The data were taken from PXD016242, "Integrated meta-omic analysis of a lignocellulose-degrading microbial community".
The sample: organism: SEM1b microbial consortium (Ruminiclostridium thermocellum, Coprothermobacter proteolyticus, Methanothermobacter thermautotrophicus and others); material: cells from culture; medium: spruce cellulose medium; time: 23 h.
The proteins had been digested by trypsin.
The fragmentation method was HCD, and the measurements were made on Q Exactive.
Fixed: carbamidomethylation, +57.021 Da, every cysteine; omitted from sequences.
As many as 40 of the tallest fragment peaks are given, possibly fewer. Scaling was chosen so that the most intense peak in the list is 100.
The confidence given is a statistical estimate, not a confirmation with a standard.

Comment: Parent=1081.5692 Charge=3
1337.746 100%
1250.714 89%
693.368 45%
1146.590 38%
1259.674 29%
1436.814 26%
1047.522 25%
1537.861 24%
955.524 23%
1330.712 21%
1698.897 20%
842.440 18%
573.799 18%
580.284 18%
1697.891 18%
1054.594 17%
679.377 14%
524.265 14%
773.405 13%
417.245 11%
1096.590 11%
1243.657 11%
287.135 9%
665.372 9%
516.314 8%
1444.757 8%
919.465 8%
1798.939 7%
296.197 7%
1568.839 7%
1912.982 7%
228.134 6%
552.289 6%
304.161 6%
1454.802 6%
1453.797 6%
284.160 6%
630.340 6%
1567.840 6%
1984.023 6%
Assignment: NITNHLPEGAVIANTCTVSPVVLYYVLER
P(correct): 0.99
Calculated mass: 3241.6805 Da; Mass error: +1.6 ppm; Bonds covered: 21 of 28; Source protein: 5,10-methenyltetrahydromethanopterin hydrogenase (HA285_01090, A0A7J4MUD6); Species: Methanothermobacter thermautotrophicus
Annotated peaks:
- y2+, 304.16
- y3+, 417.25
- y4+, 516.31
- y5+, 679.38
- y6+, 842.44
- y7+, 955.52
- y8+, 1054.59
- y10+, 1250.71
- y11+, 1337.75
- y12+, 1436.81
- y13+, 1537.86
- y14+, 1697.89
- y15+, 1798.94
- y16+, 1912.98
- y17+, 1984.02
- b2+, 228.13
- b5+, 580.28
- b6+, 693.37
- b8+, 919.47
- b10+, 1047.52
- b10++, 524.27
- b11+, 1146.59
- b11++, 573.80
- b12+, 1259.67
- b12++, 630.34
- b13+, 1330.71
- b14+, 1444.76
- b15++, 773.41
- y2-NH3+, 287.14
- a5+, 552.29
- a6+, 665.37
- VSP internal, 284.16
- PVV internal, 296.20
- y14+ iso1, 1698.90